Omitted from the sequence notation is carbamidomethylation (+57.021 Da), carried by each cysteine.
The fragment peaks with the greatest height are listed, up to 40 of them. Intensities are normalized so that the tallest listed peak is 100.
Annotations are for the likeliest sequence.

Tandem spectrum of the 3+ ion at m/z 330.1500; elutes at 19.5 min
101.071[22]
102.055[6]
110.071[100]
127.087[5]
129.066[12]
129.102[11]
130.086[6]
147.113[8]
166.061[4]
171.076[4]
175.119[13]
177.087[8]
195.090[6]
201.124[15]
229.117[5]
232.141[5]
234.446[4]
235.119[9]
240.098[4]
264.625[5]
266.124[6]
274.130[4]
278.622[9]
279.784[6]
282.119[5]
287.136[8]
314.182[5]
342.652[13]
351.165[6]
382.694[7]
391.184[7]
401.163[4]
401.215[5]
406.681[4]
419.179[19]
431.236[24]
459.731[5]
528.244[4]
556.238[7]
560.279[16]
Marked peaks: 110.071 [immonium H]; 101.071 [immonium Q]; 419.179 [b(4)]; 342.652 [b(6)++]; 278.622 [b(5)++]; 177.087 [y(2)]; 287.136 [y(3)-H2O]; 556.238 [b(5)]; 391.184 [a(4)]; 195.090 [b(2)]; 266.124 [int HQ]; 282.119 [b(3)]; 401.163 [b(4)-H2O]; 528.244 [a(5)]; 406.681 [b(7)++]
Candidate peptides:
- HGSHHQQSA [99%]
Mods: none; Elemental formula: C39H57N17O14; Precursor error: +1.1 ppm; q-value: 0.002; From protein: Filaggrin (FLG, P20930); Organism: Homo sapiens; Order taken from the database: H1-G2, S8-A9

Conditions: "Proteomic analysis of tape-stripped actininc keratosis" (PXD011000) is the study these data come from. The sample analysed here came from Homo sapiens. Digestion was done with trypsin. Acquired on Q Exactive with HCD.